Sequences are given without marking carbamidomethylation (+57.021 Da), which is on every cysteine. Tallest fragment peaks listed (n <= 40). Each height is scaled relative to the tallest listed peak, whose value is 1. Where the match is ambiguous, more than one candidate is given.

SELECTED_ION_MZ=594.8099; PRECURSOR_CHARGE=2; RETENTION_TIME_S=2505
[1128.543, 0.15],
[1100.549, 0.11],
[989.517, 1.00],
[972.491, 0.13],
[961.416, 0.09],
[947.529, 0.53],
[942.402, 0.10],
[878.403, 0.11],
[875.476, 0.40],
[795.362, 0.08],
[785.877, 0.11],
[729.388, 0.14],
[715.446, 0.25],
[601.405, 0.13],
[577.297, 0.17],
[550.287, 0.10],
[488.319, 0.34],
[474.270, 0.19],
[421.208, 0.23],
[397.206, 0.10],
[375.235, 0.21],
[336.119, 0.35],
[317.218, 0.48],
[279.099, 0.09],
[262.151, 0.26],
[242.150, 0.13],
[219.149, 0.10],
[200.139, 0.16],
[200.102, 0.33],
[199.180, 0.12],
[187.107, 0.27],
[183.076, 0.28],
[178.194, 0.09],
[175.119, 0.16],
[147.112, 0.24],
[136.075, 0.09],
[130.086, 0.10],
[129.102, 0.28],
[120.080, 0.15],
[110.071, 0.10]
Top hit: AQNCNILLSR - 99%
Mods: only the fixed ones | Intensity explained: 44% | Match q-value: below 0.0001 | Species: Homo sapiens | Neutral mass: 1187.605 Da
Identified fragments:
m/z 175.12: y1
m/z 262.15: y2
m/z 375.24: y3
m/z 488.32: y4
m/z 601.41: y5
m/z 715.45: y6
m/z 875.48: y7
m/z 989.52: y8
m/z 200.10: b2
m/z 972.49: y8-17
m/z 1100.55: y9-17
m/z 550.29: y9-18^2+
m/z 183.08: b2-17

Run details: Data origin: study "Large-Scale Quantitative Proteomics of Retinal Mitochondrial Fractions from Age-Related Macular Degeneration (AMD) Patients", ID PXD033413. Species of origin: Homo sapiens. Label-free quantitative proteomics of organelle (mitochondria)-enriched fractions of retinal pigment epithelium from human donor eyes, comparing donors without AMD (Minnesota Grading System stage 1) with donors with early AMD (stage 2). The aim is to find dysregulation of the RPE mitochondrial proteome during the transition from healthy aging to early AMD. Conditions of this sample: material: retinal pigment epithelium, organelle-enriched fraction; clinical group: early AMD (Minnesota Grading System stage 2). The digesting enzyme was trypsin. What were the spectra measured on? Orbitrap Fusion Lumos.